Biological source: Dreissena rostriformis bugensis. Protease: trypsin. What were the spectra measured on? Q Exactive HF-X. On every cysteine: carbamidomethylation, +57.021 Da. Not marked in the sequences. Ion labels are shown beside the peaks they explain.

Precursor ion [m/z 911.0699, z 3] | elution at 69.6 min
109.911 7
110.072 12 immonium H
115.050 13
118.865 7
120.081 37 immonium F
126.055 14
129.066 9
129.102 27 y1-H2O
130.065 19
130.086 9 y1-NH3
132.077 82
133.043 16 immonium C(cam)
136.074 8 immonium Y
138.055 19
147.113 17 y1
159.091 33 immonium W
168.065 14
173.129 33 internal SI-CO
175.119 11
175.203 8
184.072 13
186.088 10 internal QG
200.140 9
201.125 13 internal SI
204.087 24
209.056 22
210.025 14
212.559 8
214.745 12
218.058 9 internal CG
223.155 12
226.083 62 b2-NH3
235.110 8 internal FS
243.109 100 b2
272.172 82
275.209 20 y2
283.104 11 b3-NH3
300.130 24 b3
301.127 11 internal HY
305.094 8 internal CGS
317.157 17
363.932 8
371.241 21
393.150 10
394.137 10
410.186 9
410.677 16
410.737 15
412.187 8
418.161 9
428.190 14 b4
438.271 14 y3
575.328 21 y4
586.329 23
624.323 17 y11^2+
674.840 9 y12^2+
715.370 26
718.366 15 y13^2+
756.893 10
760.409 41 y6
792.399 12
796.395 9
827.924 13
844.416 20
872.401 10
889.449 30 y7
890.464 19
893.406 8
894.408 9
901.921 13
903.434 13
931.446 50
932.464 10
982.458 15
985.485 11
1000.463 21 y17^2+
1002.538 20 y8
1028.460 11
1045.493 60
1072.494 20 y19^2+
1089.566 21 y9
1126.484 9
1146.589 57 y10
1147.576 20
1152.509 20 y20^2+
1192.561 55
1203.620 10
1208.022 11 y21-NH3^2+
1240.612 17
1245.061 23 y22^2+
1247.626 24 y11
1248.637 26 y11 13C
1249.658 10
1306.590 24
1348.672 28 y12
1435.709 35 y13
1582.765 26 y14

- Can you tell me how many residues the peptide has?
  A total of 24 residues.

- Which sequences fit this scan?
  NQGQCGSCWAFSTTGSIEGQHYKK
Estimated probability: 99%
Also possible: none